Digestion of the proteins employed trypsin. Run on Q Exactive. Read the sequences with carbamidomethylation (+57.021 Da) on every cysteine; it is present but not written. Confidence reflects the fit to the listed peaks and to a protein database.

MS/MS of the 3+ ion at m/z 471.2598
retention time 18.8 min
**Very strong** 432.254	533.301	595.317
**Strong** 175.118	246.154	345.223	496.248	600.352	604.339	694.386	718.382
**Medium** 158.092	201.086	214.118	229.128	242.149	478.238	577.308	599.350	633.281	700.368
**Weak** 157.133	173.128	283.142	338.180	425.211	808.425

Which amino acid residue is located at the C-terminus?
Arginine, R.

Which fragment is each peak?
y1 +R (175.118), y2 +A (246.154), y3 +V (345.223), y4 +S (432.254), y5 +T (533.301), y6 +A (604.339), y7 +N (718.382), b3 +VTH (338.180), b4 +S (425.211), b5 +A (496.248), b6 +V (595.317), b7 +V (694.386), b8 +N (808.425), y1-NH3 (158.092), y2-NH3 (229.128), y7-H2O (700.368), b5-H2O (478.238), b6-H2O (577.308), a2 (173.128), internal-VN (214.118)

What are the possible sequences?
VTHSAVVNATSVAR
How sure: 0.99